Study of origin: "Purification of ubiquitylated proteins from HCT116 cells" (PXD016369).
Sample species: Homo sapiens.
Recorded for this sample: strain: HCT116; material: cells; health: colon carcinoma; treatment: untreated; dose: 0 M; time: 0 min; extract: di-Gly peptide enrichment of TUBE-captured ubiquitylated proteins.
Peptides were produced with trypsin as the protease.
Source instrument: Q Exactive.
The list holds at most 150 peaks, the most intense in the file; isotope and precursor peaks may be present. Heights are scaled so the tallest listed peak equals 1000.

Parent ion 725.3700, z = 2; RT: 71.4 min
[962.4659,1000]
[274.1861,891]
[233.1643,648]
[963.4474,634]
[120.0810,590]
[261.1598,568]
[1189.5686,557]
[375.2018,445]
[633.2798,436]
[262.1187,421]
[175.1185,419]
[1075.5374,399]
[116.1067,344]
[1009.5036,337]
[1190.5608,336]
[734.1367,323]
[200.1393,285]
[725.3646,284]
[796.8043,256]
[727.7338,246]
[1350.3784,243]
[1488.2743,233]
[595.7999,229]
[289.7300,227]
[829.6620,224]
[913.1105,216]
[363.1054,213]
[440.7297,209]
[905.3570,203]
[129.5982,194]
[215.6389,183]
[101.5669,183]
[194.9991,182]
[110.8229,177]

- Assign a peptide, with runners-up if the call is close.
  #1 LFNLSK[+114.0429]EDDVR | very strong

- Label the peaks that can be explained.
  * 120.0810 = immonium F
* 175.1185 = y1
* 233.1643 = a2
* 261.1598 = b2
* 262.1187 = int. FN
* 274.1861 = y2
* 375.2018 = b3
* 633.2798 = y5
* 725.3646 = parent^2
* 962.4659 = y7
* 1075.5374 = y8
* 1189.5686 = y9

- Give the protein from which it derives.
  Small ribosomal subunit protein eS6 (RPS6, P62753), residues 144 to 154.